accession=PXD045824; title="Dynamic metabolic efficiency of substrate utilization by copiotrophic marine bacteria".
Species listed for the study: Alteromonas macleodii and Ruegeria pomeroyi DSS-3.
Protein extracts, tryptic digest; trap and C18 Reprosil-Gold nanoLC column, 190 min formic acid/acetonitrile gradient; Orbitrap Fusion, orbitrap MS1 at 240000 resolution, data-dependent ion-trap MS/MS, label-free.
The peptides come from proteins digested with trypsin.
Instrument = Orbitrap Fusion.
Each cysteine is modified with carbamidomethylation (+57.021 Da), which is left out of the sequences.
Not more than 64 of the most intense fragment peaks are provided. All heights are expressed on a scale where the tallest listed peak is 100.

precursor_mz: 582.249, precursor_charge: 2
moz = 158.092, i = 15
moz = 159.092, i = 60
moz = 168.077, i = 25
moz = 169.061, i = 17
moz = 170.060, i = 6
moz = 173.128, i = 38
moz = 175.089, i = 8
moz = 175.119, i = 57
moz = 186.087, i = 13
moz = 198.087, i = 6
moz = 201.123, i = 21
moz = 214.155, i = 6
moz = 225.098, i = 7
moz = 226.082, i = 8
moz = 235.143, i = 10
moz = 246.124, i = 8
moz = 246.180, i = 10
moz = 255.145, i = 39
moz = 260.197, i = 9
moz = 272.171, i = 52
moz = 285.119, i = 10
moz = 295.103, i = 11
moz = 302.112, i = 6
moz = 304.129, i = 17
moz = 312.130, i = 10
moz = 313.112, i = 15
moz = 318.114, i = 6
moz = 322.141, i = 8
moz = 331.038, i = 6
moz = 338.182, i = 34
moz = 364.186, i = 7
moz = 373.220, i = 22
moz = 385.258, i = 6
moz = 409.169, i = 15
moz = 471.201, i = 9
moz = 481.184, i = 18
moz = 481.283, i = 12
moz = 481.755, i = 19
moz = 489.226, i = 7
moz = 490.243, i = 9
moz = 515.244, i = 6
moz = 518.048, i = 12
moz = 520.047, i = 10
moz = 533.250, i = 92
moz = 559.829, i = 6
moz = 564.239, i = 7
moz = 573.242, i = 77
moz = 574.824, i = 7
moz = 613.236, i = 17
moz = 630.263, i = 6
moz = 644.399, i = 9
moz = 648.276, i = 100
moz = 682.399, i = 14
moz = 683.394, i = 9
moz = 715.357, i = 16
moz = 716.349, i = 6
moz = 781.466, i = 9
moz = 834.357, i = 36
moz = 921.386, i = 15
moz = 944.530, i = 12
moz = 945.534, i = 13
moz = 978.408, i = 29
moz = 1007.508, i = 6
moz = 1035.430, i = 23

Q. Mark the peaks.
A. 175.119 [y1 +R], 272.171 [y2 +P], 373.220 [y3 +T], 533.250 [y4 +C], 648.276 [y5 +D], 834.357 [y6 +W], 921.386 [y7 +S], 978.408 [y8 +G], 1035.430 [y9 +G], 186.087 [b2 +QG], 255.145 [y2-NH3], 515.244 [y4-H2O], 630.263 [y5-H2O], 409.169 [y6-NH3++], 168.077 [b2-H2O], 169.061 [b2-NH3], 225.098 [b3-H2O], 226.082 [b3-NH3], 312.130 [b4-H2O], 313.112 [b4-NH3], 613.236 [b6-H2O], 158.092 [a2], 573.242 [precursor-H2O++], 302.112 [internal-WD], 159.092 [imm W]

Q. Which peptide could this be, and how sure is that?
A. QGGSWDCTPR (0.99)

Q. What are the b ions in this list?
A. b2.

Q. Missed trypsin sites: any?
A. No missed sites.

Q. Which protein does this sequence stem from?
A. Uncharacterized protein (SPO0504a, V5V0I8, Ruegeria pomeroyi), residues 84 to 93.

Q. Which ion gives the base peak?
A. The ion y5 accounts for m/z 648.276: the last 5 residues (DCTPR), charge 1+.